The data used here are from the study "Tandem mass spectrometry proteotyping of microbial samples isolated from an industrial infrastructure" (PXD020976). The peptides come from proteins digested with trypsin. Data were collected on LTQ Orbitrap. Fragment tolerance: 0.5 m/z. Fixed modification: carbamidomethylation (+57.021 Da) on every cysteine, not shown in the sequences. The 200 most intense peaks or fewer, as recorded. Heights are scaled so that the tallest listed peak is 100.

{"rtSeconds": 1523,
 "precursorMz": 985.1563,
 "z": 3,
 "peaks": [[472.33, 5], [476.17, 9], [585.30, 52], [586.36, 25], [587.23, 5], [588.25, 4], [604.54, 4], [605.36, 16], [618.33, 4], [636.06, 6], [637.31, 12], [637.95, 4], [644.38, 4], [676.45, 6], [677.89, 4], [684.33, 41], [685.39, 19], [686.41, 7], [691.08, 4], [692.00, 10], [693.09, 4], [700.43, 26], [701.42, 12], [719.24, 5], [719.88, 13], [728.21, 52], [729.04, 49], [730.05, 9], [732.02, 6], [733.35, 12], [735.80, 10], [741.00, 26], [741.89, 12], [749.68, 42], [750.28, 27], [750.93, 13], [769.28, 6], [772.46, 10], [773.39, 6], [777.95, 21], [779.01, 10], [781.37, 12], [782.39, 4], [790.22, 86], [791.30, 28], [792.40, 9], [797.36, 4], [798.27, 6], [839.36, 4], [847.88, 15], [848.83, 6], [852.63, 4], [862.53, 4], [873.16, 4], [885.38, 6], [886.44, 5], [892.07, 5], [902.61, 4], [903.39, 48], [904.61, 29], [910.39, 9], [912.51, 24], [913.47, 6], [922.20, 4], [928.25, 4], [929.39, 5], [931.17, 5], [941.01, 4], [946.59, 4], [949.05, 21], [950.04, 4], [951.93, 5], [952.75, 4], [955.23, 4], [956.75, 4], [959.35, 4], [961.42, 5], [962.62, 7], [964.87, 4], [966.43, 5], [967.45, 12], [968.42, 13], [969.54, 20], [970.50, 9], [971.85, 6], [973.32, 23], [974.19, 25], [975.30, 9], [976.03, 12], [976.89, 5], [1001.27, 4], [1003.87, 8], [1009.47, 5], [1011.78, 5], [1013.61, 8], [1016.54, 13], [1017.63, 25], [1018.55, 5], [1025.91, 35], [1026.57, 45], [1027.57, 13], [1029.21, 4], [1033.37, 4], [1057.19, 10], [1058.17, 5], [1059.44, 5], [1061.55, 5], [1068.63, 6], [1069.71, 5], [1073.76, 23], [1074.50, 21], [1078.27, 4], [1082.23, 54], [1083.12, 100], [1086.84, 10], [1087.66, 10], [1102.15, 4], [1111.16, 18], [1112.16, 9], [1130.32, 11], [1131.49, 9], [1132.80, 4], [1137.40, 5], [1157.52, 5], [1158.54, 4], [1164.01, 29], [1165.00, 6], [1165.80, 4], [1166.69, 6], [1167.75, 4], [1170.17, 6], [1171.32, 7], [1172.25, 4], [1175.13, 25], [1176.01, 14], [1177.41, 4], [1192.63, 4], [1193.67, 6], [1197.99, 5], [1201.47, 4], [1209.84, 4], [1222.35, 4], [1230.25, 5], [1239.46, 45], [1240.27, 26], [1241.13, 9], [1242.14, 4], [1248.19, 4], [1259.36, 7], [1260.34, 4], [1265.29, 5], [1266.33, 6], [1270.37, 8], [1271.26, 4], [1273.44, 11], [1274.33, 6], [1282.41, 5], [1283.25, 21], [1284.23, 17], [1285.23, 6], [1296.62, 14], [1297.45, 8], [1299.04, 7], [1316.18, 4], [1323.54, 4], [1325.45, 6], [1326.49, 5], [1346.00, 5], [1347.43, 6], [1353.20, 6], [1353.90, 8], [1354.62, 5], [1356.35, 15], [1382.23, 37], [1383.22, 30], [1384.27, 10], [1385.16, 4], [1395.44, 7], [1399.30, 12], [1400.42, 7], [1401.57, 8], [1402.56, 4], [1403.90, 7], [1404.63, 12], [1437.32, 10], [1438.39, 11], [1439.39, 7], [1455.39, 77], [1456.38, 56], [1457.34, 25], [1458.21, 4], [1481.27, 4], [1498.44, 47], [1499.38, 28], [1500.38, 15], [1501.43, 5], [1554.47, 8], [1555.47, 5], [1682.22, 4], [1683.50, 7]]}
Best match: GSHTGELVFENVEVPVENILGQENGGTK
Probability: 99%
Modifications: none
Calculated monoisotopic mass: 2952.4465 Da
Error: +0.2 ppm
Bond coverage: 16 of 27
Residues whose order the peaks leave open: G1-V8, P15-V16, G25-K28
Marked peaks: 476.17 y5, 700.43 b13^2, 728.21 y14^2, 733.35 y7, 749.68 b14^2, 777.95 y15^2, 781.37 b8, 782.39 b8 isotope, 790.22 y8, 791.30 y8 isotope, 847.88 b16^2, 903.39 y9, 912.51 b17^2, 928.25 b9, 949.05 y18^2, 969.54 b18^2, 1013.61 y19^2, 1016.54 y10, 1025.91 b19^2, 1057.19 b10, 1058.17 b10 isotope, 1082.23 b20^2, 1086.84 y20^2, 1111.16 b21^2, 1130.32 y11, 1131.49 y11 isotope, 1171.32 b11, 1172.25 b11 isotope, 1175.13 b22^2, 1239.46 b23^2, 1259.36 y12, 1260.34 y12 isotope, 1270.37 b12, 1271.26 b12 isotope, 1296.62 b24^2, 1399.30 b13, 1400.42 b13 isotope, 1455.39 y14, 1456.38 y14 isotope, 1498.44 b14, 1499.38 b14 isotope, 1554.47 y15, 1555.47 y15 isotope